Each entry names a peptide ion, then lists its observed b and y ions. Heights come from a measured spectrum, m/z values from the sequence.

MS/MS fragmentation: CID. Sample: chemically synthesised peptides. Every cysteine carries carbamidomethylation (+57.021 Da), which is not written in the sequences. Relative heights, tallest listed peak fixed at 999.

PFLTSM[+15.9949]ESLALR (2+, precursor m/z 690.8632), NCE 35
245.128	350	b2
288.203	70	y2
358.213	210	b3
359.240	200	y3
418.221	10	y7++
459.260	160	b4
461.737	40	y8++
472.324	120	y4
512.261	30	y9++
546.292	60	b5
559.356	330	y5
568.803	100	y10++
642.337	220	y11++
822.370	120	b7
835.434	230	y7
909.402	40	b8
922.466	669	y8
1022.486	70	b9
1023.514	999	y9
1093.523	70	b10
1136.598	699	y10
1206.608	110	b11
1283.666	80	y11

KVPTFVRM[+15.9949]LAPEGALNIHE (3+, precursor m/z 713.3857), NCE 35
228.171	20	b2
285.119	20	y2
490.246	110	y9++
512.246	10	y4
525.764	10	y10++
544.818	10	b9++
580.336	110	b10++
582.306	20	y11++
625.330	30	y5
628.863	10	b11++
655.824	10	y12++
693.384	30	b12++
696.367	60	y6
753.389	30	y7
757.413	10	b14++
783.409	20	y14++
813.955	20	b15++
856.943	20	y15++
870.977	20	b16++
882.432	60	y8
907.467	30	y16++
927.519	80	b17++
955.993	999	y17++
979.484	150	y9
996.048	30	b18++
1005.527	120	y18++
1050.521	20	y10
1159.666	30	b10

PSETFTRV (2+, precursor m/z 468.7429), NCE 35
185.092	320	b2
274.187	100	y2
312.179	30	y5++
314.135	190	b3
375.235	320	y3
376.701	70	y6++
410.203	969	b7++
415.182	190	b4
420.217	20	y7++
522.303	529	y4
562.251	70	b5
623.351	889	y5
663.298	20	b6
752.394	999	y6
819.400	50	b7
839.426	809	y7

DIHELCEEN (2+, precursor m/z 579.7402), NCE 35
229.118	20	b2
262.103	100	y2
366.177	40	b3
384.671	10	b6++
391.146	100	y3
449.192	40	b7++
465.685	10	y7++
495.220	80	b4
513.714	330	b8++
522.227	30	y8++
551.177	330	y4
608.304	250	b5
664.261	20	y5
768.334	350	b6
793.303	30	y6
897.377	380	b7
930.362	70	y7
1026.420	999	b8